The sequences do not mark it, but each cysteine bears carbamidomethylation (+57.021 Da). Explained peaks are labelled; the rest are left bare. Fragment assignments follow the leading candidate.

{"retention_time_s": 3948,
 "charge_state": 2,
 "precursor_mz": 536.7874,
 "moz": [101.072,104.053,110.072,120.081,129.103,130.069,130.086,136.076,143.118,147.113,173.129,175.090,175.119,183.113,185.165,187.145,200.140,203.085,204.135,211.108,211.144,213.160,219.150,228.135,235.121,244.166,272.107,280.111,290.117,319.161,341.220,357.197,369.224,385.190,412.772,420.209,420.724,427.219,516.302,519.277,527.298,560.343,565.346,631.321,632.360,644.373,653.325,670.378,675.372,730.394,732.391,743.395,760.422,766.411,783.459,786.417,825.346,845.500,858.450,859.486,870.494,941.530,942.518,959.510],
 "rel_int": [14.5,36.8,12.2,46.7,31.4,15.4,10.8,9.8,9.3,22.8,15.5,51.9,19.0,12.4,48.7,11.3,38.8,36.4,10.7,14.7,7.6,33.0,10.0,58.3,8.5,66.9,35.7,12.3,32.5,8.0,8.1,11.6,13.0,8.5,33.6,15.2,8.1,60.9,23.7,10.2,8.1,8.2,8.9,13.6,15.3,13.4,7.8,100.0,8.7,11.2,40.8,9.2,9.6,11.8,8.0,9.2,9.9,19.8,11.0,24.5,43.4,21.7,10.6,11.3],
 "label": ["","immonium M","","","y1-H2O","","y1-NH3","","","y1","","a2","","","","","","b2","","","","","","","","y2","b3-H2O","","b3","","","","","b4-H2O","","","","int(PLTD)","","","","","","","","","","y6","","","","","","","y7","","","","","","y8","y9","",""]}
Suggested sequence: MASLPLTDPK
Probability: 0.99
Alternatives: none close
Formula: C47H81N11O15S; Bond coverage: 6 of 9; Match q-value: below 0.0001; Protein's organism: Mus musculus; Neutral mass: 1071.560 Da; Order taken from the database: P5-D8

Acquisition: Taxon: Mus musculus. The sample: genotype: wild type; health: healthy. Proteins were subjected to digestion with trypsin. Acquired on Q Exactive HF-X with HCD.